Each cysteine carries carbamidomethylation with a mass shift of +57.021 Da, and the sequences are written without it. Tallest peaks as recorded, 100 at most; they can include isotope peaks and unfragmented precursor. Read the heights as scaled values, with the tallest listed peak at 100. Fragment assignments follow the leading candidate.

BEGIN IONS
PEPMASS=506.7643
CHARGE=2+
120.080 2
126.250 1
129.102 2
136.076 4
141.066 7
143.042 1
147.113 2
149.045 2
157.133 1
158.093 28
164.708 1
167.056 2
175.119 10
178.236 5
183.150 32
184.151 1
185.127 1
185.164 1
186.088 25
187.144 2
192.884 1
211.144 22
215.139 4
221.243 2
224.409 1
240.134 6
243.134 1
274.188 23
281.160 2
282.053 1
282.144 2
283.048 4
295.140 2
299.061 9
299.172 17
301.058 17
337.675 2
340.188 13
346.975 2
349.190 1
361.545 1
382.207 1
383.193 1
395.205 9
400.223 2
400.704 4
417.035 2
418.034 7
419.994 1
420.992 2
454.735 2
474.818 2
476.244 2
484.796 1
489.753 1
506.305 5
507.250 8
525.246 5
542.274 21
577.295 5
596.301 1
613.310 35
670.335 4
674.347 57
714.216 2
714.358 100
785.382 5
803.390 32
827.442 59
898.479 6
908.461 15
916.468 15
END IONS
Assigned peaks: 714.358 y6, 827.442 y7, 613.310 y5, 158.093 a2, 186.088 b2, 542.274 y4, 299.172 b3, 175.119 y1, 395.205 y3, 898.479 y8, 525.246 y4-NH3, 215.139 int(LT), 136.076 immonium Y, 187.144 int(LT-CO), 281.160 b3-H2O, 120.080 immonium F, 282.144 b3-NH3, 400.223 b4, 383.193 b4-NH3, 382.207 b4-H2O, 157.133 int(AL-CO), 185.127 int(AL)
Proposed peptide: NALTAFGYR
P(correct): 0.99
Runners-up: nothing close
Calculated monoisotopic mass: 1011.5138 Da
Mass error: +0.3 ppm
Matched intensity: 50%
Cleavages seen: 7 of 8
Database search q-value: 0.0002
Observed mass: 1011.514 Da

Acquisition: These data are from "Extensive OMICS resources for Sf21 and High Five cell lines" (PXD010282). Organisms in this study: Spodoptera frugiperda and Trichoplusia ni. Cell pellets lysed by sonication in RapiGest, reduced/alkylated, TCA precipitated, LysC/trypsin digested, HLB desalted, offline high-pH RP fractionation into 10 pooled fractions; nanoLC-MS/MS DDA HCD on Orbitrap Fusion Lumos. The sample: strain: High Five; material: cells; extract: tryptic peptides, high pH reversed-phase prefractionated; method: MaxQuant Andromeda peak list, HCD FTMS. Enzyme: trypsin. Fragments with a clear isotope pattern were recalculated as singly charged ions.